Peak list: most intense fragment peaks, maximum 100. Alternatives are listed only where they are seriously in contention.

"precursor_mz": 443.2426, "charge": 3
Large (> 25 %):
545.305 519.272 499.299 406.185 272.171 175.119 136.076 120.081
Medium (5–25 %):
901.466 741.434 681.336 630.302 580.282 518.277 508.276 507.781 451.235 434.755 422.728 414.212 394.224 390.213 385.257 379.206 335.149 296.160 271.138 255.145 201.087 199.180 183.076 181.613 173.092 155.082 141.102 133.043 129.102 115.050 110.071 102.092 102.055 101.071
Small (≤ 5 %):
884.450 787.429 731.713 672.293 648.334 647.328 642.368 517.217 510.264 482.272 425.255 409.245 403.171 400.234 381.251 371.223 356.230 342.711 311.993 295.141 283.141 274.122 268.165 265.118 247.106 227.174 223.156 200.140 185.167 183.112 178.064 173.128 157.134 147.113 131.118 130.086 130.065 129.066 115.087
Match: EAIIC(cam)K(gg)NIPR
Chance of being right: 0.99
Monoisotopic mass: 1326.7078 Da; Precursor error: -1.4 ppm; Matched intensity: 37%; Cleavages seen: 8 of 9; Protein match: Isocitrate dehydrogenase [NADP] cytoplasmic (Idh1, O88844); Position in protein: 110-119; Measured neutral mass: 1326.706 Da; Order not fixed by the main ion series: E1-A2
Ion assignments: 175.119 y1, 272.171 y2, 385.257 y3, 499.299 y4, 741.434 y5, 371.223 y5(2+), 901.466 y6, 451.235 y6(2+), 507.781 y7(2+), 201.087 b2, 255.145 y2-17, 482.272 y4-17, 884.450 y6-17, 183.076 b2-18, 296.160 b3-18, 409.245 b4-18, 102.055 a1, 173.092 a2, 517.217 int(C(cam)K(gg)N), 630.302 int(IC(cam)K(gg)N), 133.043 imm C(cam)

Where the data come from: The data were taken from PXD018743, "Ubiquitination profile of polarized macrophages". Derived from Mus musculus. Urea lysis, DTT reduction, iodoacetamide alkylation, trypsin digestion, C18 desalting, K-ε-GG antibody enrichment (PTMScan); nanoLC on 30 cm C18 column, Q Exactive Plus data-dependent top 10, positive mode. The sample: material: macrophages; treatment: vehicle (PBS); extract: K-ε-GG ubiquitin remnant peptide enrichment. Cleaved with trypsin. Note that fragmentation was by HCD.